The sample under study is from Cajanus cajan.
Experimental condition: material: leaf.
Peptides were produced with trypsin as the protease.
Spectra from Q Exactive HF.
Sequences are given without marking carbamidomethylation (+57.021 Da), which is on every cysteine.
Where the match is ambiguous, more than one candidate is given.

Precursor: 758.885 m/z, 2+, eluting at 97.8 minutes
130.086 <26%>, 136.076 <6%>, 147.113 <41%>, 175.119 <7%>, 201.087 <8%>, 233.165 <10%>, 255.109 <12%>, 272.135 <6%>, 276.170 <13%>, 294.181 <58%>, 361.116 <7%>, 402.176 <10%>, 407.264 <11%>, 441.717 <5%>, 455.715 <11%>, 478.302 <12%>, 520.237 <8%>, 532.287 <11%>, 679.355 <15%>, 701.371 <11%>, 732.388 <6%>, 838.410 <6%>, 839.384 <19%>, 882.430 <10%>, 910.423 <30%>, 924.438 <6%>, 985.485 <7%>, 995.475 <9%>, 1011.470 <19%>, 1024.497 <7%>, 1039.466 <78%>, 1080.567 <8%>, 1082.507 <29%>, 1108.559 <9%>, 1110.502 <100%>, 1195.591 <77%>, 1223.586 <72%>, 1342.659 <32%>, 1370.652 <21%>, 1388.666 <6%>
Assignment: DRFLFCAEALFK [almost certain, 99%]
Modified residues: only the fixed ones | Chemical formula: C71H105N17O18S | Matched intensity: 91% | Cleavages seen: 10 of 11 | Observed mass: 1515.755 Da
Peak assignments: y1-NH3 130.086 | y1 147.113 | AE internal 201.087 | b2-NH3 255.109 | b2 272.135 | y2-H2O 276.170 | y2 294.181 | CAE internal 361.116 | b3-NH3 402.176 | y3 407.264 | b7++ 455.715 | y4 478.302 | b8++ 520.237 | b4 532.287 | b5 679.355 | y11++ 701.371 | y7 838.410 | b6 839.384 | a7 882.430 | b7 910.423 | y8 985.485 | a8 1011.470 | b8 1039.466 | a9 1082.507 | b9 1110.502 | a10 1195.591 | b10 1223.586 | a11 1342.659 | b11 1370.652